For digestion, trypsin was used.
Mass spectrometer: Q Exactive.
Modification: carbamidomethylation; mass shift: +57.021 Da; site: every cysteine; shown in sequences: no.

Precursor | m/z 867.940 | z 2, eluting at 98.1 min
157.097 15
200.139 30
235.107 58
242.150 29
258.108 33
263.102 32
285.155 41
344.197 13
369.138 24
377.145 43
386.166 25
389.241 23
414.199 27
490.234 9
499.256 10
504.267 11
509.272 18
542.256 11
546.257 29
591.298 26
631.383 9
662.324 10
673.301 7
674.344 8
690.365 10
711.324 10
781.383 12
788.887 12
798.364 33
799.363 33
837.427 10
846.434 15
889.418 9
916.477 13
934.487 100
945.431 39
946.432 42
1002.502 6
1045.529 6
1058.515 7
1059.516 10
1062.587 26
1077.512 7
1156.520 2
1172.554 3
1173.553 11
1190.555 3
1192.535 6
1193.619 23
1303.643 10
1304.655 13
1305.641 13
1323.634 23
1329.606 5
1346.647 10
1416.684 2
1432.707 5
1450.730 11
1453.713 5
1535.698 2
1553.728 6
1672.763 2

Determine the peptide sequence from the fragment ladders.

The precursor ion (m/z 867.940, charge 2+) has a neutral mass of 1733.865 Da.

y series, C-terminal end first, starting from the mass of water plus a proton (19.018):
y(n) 389.241: +370.223 = a gap, not read here
y(n) 504.267: +115.026 = D
y(n) 591.298: +87.031 = S
y(n) 690.365: +99.067 = V
y(n) 837.427: +147.062 = F
y(n) 934.487: +97.060 = P
y(n) 1062.587: +128.100 = K
y(n) 1193.619: +131.032 = M
y(n) 1450.730: +257.111 = maybe A + W, or E + Q; order not shown
How far from the last y ion to MH+? 284.14 = maybe F + H, or Q + R; order not shown

Here is the b series, read from the N-terminus and starting from a proton (1.007):
b(n) 157.097: +156.090 = maybe R, or G + V; order not shown
b(n) 285.155: +128.058 = Q
b(n) 414.199: +129.044 = E
b(n) 542.256: +128.057 = Q
b(n) 673.301: +131.045 = M
b(n) 1045.529: +372.228 = a gap, not read here
b(n) 1346.647: +301.118 = maybe D + W; order not shown
Step from the last b ion to MH+ less water: 370.22 = a gap, not read here

From these steps alone: [156.090 Da]QEQMKPFVSD[370.223 Da].

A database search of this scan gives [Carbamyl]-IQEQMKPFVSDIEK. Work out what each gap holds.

156.090: [Carbamyl]-I, 156.090 by calculation
370.223: IEK, 370.222 by calculation
The whole peptide comes to 1733.866 Da, against 1733.865 measured.

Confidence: 90%
Interpreted peaks: 157.10 -> b1, 285.16 -> b2, 344.20 -> internal-PFV, 386.17 -> internal-QEQ, 389.24 -> y3, 414.20 -> b3, 504.27 -> y4, 542.26 -> b4, 546.26 -> internal-PFVSD, 591.30 -> y5, 673.30 -> b5, 690.37 -> y6, 781.38 -> y13-NH3++, 837.43 -> y7, 916.48 -> y8-H2O, 934.49 -> y8, 1045.53 -> b8, 1062.59 -> y9, 1193.62 -> y10, 1304.66 -> y11-NH3, 1329.61 -> b11-NH3, 1346.65 -> b11, 1432.71 -> y12-H2O, 1450.73 -> y12